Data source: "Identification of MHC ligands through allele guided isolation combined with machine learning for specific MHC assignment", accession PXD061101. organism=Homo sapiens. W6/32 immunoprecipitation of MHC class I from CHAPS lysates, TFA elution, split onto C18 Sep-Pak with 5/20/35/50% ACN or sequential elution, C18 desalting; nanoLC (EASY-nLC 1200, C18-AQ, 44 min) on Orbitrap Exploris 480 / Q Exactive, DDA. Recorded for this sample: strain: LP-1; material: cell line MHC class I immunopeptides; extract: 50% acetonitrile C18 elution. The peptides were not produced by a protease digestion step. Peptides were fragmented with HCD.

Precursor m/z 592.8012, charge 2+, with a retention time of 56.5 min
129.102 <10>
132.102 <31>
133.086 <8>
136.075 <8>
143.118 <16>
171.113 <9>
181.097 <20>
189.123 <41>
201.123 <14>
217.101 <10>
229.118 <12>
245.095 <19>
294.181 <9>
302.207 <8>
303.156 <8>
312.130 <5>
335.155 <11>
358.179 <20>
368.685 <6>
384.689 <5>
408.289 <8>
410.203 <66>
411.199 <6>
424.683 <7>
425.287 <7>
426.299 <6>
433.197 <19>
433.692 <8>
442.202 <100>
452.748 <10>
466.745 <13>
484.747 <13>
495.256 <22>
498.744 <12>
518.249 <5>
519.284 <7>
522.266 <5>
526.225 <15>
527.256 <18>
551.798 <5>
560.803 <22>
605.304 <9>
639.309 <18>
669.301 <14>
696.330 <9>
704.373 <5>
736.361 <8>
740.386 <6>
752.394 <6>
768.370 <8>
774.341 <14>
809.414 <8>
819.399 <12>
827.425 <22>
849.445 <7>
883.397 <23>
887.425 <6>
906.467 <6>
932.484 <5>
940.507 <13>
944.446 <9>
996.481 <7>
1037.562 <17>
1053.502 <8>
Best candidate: M(ox)PISSHVDLGL
Confidence: 99%
Elemental formula: C51H85N13O17S | Calculated monoisotopic mass: 1183.5907 Da | Mass error: -2.4 ppm | Intensity explained: 64% | Bond coverage: 9 of 10 | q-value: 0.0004 | From protein: ATPase family gene 2 protein homolog B (AFG2B, Q9BVQ7) | Protein positions: 385-395 | Taxon: Homo sapiens
Ions assigned:
129.102 <10> "?"
132.102 <31> "y1"
133.086 <8> "?"
136.075 <8> "?"
143.118 <16> "?"
171.113 <9> "y2-18"
181.097 <20> "b2-64"
189.123 <41> "y2"
201.123 <14> "IS internal"
217.101 <10> "a2"
229.118 <12> "DL internal"
245.095 <19> "b2"
294.181 <9> "b3-64"
302.207 <8> "y3"
303.156 <8> "?"
312.130 <5> "SSH internal"
335.155 <11> "b6^2"
358.179 <20> "b3"
368.685 <6> "?"
384.689 <5> "b7^2"
408.289 <8> "?"
410.203 <66> "?"
411.199 <6> "SSHV internal"
424.683 <7> "?"
425.287 <7> "?"
426.299 <6> "?"
433.197 <19> "b8-18^2"
433.692 <8> "?"
442.202 <100> "b8^2"
452.748 <10> "?"
466.745 <13> "?"
484.747 <13> "?"
495.256 <22> "?"
498.744 <12> "b9^2"
518.249 <5> "b10-18^2"
519.284 <7> "y10^2"
522.266 <5> "PISSH internal"
526.225 <15> "?"
527.256 <18> "b10^2"
551.798 <5> "?"
560.803 <22> "parent-64^2"
605.304 <9> "b6-64"
639.309 <18> "?"
669.301 <14> "b6"
696.330 <9> "?"
704.373 <5> "b7-64"
736.361 <8> "?"
740.386 <6> "y7"
752.394 <6> "?"
768.370 <8> "b7"
774.341 <14> "?"
809.414 <8> "y8-18"
819.399 <12> "b8-64"
827.425 <22> "y8"
849.445 <7> "?"
883.397 <23> "b8"
887.425 <6> "?"
906.467 <6> "?"
932.484 <5> "b9-64"
940.507 <13> "y9"
944.446 <9> "?"
996.481 <7> "b9"
1037.562 <17> "y10"
1053.502 <8> "b10"